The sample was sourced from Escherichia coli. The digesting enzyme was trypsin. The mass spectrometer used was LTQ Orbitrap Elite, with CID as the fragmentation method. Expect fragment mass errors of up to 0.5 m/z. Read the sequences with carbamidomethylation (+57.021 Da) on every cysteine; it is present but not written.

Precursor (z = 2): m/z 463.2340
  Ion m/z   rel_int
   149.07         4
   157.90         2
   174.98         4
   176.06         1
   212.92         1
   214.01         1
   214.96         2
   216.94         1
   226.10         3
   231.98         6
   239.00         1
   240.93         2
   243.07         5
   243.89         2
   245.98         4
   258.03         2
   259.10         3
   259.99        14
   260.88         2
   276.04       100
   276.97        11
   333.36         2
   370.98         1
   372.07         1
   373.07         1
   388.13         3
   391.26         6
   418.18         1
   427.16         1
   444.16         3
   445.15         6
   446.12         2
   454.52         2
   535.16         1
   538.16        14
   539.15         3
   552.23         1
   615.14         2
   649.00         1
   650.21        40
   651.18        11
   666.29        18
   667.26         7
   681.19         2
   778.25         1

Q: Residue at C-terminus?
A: Arginine [R].

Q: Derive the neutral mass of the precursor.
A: Multiplying (m/z − 1.00728) by 2 gives a neutral mass of 924.453 Da.

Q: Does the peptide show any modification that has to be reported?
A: The answer is no.

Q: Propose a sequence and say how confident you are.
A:
  MQKFDTR (confidence 99%)

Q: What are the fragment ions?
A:
174.98 → y1
231.98 → a2
243.07 → b2-NH3
258.03 → y2-H2O
259.10 → y2-NH3
259.99 → b2
276.04 → y2
388.13 → b3
391.26 → y3
538.16 → y4
539.15 → y4 13C
650.21 → b5
651.18 → b5 13C
666.29 → y5
667.26 → y5 13C

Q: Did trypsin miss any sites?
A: The sequence shows 1: after K3.